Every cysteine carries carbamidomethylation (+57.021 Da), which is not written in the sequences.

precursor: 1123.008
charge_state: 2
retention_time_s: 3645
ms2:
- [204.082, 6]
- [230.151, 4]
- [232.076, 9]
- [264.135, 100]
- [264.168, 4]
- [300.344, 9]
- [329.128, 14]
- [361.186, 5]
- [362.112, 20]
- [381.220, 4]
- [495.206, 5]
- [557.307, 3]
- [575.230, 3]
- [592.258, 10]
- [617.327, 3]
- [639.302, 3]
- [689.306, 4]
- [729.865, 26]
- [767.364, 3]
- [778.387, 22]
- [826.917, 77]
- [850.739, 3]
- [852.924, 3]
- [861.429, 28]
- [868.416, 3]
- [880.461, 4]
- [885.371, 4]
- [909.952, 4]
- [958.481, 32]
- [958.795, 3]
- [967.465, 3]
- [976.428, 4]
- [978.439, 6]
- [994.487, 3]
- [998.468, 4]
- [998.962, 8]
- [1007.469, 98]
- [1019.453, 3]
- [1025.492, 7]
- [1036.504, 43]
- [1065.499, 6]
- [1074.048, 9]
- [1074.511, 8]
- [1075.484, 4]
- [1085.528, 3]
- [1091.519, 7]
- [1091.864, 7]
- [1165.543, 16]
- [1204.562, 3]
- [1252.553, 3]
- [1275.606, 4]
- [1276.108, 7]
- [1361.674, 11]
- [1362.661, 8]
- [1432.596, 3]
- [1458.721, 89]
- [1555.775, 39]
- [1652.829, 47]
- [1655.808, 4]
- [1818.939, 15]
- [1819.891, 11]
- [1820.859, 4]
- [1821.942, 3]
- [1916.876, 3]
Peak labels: y3 (381.220); y5 (639.302); y6 (767.364); y7 (868.416); y9 (1036.504); y10 (1165.543); y12 (1361.674); y13 (1458.721); y13^2 (729.865); y14 (1555.775); y14^2 (778.387); y15 (1652.829); y15^2 (826.917); y17 (1916.876); y18^2 (1007.469); b2 (232.076); b3 (329.128); y16-H3PO4^2 (861.429); y17-H3PO4^2 (909.952); y18-H3PO4^2 (958.481); y18-H2O^2 (998.468); y18-NH3^2 (998.962); b5-H3PO4 (495.206); b6-H3PO4 (592.258); b7-H3PO4 (689.306); a2 (204.082); PPS(+79.97) internal (362.112); PPPPVE internal (617.327)
Sequence: CAPPS(+79.97)PPPPVEPATQEEAER(+6.02)
Confidence in the match: 99%
Modified residues: phosphorylation on S5 and a heavy SILAC label on R20; Monoisotopic mass: 2243.9865 Da; Cleavages seen: 12 of 19; Protein's organism: Homo sapiens; Neutral mass: 2244.001 Da; Order not shown by the fragments: C1-A2, P4-S5, P9-V10, P12-A13, A18-R20

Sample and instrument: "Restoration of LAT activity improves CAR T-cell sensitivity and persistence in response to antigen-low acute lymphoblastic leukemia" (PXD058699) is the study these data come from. The sample derives from Homo sapiens. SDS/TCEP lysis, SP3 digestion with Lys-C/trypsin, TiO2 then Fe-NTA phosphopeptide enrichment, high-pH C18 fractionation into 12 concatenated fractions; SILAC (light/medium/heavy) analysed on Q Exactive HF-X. Digestion was done with trypsin. The instrument was Q Exactive HF-X, and the fragmentation method was HCD.